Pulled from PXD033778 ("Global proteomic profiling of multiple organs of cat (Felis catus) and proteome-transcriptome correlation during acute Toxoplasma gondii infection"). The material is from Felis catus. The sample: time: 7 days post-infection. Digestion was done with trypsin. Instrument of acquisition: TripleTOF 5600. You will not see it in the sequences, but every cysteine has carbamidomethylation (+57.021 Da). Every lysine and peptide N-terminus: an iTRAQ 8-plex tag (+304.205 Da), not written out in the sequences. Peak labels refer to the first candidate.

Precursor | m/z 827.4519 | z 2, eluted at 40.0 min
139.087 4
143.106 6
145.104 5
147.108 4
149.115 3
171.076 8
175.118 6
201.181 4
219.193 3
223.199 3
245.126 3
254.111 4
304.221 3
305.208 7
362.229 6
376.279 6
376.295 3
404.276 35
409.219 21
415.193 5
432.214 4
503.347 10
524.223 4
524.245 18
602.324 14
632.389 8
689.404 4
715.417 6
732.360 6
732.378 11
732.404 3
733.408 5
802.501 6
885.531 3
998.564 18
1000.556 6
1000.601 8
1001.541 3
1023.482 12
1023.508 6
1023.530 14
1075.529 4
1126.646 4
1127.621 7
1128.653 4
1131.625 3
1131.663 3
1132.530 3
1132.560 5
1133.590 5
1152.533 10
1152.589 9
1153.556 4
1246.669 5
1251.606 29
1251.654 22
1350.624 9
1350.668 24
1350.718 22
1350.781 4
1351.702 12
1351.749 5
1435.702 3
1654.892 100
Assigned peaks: 404.276: b1 | 409.219: y3 | 524.245: y4 | 503.347: b2 | 632.389: b3 | 175.118: y1 | 802.501: b5 | 689.404: b4 | 245.126: y2-NH3 | 885.531: b6-H2O
Shortlist:
- VVEGLTINDFSR: 0.99
Chemical formula: C66[13C]7H120N19[15N]O23
Calculated monoisotopic mass: 1652.9040 Da
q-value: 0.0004